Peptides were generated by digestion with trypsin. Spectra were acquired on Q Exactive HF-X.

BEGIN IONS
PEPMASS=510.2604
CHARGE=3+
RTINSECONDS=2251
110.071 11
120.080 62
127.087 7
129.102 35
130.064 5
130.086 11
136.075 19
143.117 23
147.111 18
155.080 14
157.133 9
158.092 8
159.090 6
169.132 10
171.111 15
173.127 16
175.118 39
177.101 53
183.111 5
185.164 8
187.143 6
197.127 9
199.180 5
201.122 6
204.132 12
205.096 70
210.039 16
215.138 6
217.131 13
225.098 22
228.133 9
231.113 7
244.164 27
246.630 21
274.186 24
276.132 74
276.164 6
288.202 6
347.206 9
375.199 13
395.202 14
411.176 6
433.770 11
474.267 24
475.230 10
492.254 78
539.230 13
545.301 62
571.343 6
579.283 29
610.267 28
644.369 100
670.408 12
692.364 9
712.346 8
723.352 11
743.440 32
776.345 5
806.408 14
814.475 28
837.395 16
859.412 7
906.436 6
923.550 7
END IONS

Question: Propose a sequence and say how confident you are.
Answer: SHWQALNLSPGYR (0.99)

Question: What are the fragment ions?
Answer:
immonium H 110.071
immonium Y 136.075
y_1-NH3 158.092
immonium W 159.090
y_1 175.118
b_2 225.098
y_4^2 246.630
y_3 395.202
b_3 411.176
y_4-NH3 475.230
y_4 492.254
b_4 539.230
y_5 579.283
b_5 610.267
y_6 692.364
b_6 723.352
y_7 806.408
b_7 837.395
Another precursor seems to contribute: GFAVVAAEVR/2 at m/z 509.79, with b_2 205.096, y_2 274.186, b_3 276.132, b_4 375.199, b_5 474.267, b_6 545.301, y_6 644.369, y_7 743.440, y_8 814.475